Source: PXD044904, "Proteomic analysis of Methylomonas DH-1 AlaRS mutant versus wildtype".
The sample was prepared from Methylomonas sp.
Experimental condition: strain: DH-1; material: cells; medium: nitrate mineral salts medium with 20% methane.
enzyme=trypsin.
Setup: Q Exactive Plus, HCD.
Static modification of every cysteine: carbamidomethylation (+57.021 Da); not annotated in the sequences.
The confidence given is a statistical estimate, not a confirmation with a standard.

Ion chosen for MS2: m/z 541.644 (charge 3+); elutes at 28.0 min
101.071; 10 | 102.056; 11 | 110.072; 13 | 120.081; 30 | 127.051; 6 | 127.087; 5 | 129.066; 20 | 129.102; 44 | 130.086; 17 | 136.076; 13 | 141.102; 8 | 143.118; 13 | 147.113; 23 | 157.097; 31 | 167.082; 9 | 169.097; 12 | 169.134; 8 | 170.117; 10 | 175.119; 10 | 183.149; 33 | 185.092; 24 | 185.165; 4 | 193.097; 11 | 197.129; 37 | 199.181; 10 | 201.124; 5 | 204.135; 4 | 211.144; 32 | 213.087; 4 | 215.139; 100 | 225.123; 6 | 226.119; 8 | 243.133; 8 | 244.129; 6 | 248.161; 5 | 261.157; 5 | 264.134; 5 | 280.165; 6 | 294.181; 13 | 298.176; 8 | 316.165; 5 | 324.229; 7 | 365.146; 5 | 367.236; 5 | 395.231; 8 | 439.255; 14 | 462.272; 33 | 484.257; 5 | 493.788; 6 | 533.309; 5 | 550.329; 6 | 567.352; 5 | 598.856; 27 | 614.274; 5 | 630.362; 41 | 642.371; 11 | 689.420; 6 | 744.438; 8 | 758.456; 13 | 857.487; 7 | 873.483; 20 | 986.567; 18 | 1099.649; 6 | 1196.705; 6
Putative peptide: EIPSPLIDKPAPAFK 0.50; else EIPSPLLDKPAPAFK 0.50
Observed mass: 1621.910 Da
Explained peaks for the first candidate: [(102.06, "a1"), (120.08, "imm(F)"), (129.10, "y1-H2O"), (130.09, "y1-NH3"), (141.10, "internal PA-CO"), (147.11, "y1"), (157.10, "internal PS-CO"), (167.08, "internal PS-H2O"), (169.10, "internal PA"), (183.15, "internal IP-CO"), (185.09, "internal PS"), (211.14, "internal IP"), (215.14, "a2"), (225.12, "b2-H2O"), (243.13, "b2"), (244.13, "internal DK"), (280.17, "internal IPS-H2O"), (294.18, "y2"), (298.18, "internal IPS"), (316.17, "internal PAF"), (324.23, "internal PLI"), (395.23, "internal IPSP"), (439.26, "internal PLID"), (462.27, "y4"), (484.26, "internal PAPAF"), (493.79, "y9 2+"), (533.31, "y5"), (550.33, "y10 2+"), (567.35, "internal PLIDK"), (598.86, "y11 2+"), (630.36, "y6"), (642.37, "y12 2+"), (758.46, "y7"), (873.48, "y8"), (986.57, "y9"), (1099.65, "y10"), (1196.71, "y11")]